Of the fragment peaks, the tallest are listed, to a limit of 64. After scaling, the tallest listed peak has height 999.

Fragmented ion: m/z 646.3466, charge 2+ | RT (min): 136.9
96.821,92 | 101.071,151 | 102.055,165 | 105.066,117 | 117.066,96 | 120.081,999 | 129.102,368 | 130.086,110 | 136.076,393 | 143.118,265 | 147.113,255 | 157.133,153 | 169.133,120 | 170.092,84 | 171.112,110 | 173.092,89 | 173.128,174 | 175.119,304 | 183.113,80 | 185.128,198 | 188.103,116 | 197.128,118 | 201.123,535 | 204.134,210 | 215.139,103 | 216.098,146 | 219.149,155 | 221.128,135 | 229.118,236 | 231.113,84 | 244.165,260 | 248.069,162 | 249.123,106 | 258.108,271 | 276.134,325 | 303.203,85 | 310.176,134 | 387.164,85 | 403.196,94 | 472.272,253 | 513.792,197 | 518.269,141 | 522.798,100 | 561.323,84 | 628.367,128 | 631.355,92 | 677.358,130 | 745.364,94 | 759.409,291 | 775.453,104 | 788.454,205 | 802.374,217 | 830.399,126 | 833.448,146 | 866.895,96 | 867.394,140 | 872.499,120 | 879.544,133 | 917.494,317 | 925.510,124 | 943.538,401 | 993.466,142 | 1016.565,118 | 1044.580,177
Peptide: GAFVESGDILVGK (prob. 0.99)
PTMs: none; Chemical formula: C58H94N14O19; Theoretical neutral mass: 1290.6820 Da; Share of listed intensity explained: 28%; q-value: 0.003; Peptide ends: one end was not made by the enzyme
Fragment annotation: 147.113 is y(1), 204.134 is y(2), 303.203 is y(3), 788.454 is y(8), 917.494 is y(9), 1016.565 is y(10), 276.134 is b(3), 129.102 is y(1)-H2O, 130.086 is y(1)-NH3, 101.071 is a(2), 102.055 is imm(E), 120.081 is imm(F)

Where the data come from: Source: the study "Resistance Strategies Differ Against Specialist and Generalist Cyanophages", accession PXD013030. Cleavage enzyme: trypsin. The peptide ions were fragmented by HCD; the mass spectrometer was Q Exactive.